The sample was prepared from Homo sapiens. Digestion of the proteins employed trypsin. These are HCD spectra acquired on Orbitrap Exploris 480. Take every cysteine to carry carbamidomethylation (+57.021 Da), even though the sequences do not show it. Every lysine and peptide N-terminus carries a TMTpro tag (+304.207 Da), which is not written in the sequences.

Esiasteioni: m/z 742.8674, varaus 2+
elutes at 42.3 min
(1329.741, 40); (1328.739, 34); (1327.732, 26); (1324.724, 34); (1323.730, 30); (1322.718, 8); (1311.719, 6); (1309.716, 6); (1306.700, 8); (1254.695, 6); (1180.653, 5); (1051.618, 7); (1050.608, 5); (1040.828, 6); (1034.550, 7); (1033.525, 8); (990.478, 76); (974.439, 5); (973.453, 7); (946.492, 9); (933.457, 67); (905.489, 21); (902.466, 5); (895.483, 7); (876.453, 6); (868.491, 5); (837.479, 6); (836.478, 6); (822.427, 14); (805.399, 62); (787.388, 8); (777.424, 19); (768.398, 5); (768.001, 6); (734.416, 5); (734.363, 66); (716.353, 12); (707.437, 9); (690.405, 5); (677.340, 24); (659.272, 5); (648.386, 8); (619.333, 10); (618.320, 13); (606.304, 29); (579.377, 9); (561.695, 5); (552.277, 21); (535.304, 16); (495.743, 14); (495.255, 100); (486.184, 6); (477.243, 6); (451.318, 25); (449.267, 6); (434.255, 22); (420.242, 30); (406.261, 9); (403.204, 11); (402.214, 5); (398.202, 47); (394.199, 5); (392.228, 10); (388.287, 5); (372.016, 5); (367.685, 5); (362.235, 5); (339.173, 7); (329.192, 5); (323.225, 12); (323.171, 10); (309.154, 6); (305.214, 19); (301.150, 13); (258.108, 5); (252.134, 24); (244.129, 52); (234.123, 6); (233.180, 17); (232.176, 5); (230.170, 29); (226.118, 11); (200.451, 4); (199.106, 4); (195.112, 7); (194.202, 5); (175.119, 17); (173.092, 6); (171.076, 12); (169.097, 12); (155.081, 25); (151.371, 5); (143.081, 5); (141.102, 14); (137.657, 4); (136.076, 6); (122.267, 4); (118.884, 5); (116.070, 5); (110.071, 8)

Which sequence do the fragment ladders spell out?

The precursor at m/z 742.8674, charge 2+, has a neutral mass of 1483.720 Da.

In the y series, reading runs from the C-terminus and begins at water plus a proton (19.018):
y ion 244.129: +225.111 = tentatively P + Q, order unknown
y ion 301.150: +57.021 = G
y ion 398.202: +97.052 = P
y ion 495.255: +97.053 = P
y ion 552.277: +57.022 = G
From: last y ion; to: whole peptide (MH+); difference: 932.45 = a gap, left open

For the b series, read from the N-terminus and start from a proton (1.007):
b1 420.242: +419.235 = D with the terminal +304.21
b ion 606.304: +186.062 = tentatively W, or A + D, or E + G, order unknown
b ion 677.340: +71.036 = A
b ion 734.363: +57.023 = G
b ion 805.399: +71.036 = A
b ion 933.457: +128.058 = Q
b ion 990.478: +57.021 = G

Partial sequence: D[186.062]AGAQGPPG[225.111].

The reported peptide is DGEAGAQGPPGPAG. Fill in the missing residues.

GE accounts for the 186.062 gap (calc. 186.064).
PAG accounts for the 225.111 gap (calc. 225.111).
The peptide's calculated mass is 1483.723 Da.

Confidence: secure
Explained peaks: 141.10 is int. PA-CO, 155.08 is int. GP, 169.10 is int. PA, 195.11 is int. PP, 226.12 is y3-H2O, 244.13 is y3, 252.13 is int. GPP, 258.11 is int. GEA, 301.15 is y4, 305.21 is whole tag, 309.15 is int. GPPG, 323.17 is int. PGPA, 398.20 is y5, 420.24 is b1, 449.27 is a2, 495.26 is y6, 552.28 is y7, 606.30 is b3, 677.34 is b4, 716.35 is b5-H2O, 734.36 is b5, 787.39 is b6-H2O, 805.40 is b6, 933.46 is b7, 973.45 is b8-NH3, 990.48 is b8